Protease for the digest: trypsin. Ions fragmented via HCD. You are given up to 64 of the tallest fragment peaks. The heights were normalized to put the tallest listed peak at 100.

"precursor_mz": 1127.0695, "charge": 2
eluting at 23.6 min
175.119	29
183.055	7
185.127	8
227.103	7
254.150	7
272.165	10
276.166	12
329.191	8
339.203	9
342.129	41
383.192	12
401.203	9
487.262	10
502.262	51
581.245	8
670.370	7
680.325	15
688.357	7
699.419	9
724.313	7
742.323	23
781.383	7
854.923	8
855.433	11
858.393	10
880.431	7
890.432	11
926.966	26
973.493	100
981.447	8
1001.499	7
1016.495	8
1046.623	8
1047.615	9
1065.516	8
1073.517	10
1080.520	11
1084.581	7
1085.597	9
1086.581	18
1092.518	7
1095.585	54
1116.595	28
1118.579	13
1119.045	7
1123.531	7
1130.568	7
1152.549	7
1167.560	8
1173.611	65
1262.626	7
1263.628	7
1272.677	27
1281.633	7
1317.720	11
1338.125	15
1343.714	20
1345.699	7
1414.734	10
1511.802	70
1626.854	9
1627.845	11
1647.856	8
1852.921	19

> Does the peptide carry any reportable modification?
The answer is yes: deamidation on Q6.

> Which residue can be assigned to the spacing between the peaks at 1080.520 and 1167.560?
The spacing comes out at 87.040. That corresponds to serine (S), residue mass 87.032.

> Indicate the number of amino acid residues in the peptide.
22 residues in total.

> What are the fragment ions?
175.12 (y1 +R), 276.17 (y2 +T), 502.26 (y4 +PE), 688.36 (y6 +SV), 973.49 (y9 +PTS), 1086.58 (y10 +L), 1173.61 (y11 +S), 1272.68 (y12 +V), 1343.71 (y13 +A), 1511.80 (y15 +PA), 1852.92 (y18 +PQ[Deamidated]D), 926.97 (y18++), 185.13 (b2 +LA), 401.20 (b4 +SE), 742.32 (b7 +PQ[Deamidated]D), 981.45 (b10 +PAA), 1080.52 (b11 +V), 1167.56 (b12 +S), 254.15 (b3-H2O), 383.19 (b4-H2O), 724.31 (b7-H2O), 1262.63 (b13-H2O), 227.10 (EP internal), 339.20 (PAAV internal), 342.13 (PQ[Deamidated]D internal), 1263.63 (b13-H2O isotope)

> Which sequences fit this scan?
LASEPQ[Deamidated]DPAAVSLPTSSVPETR 99%

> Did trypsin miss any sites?
No missed sites.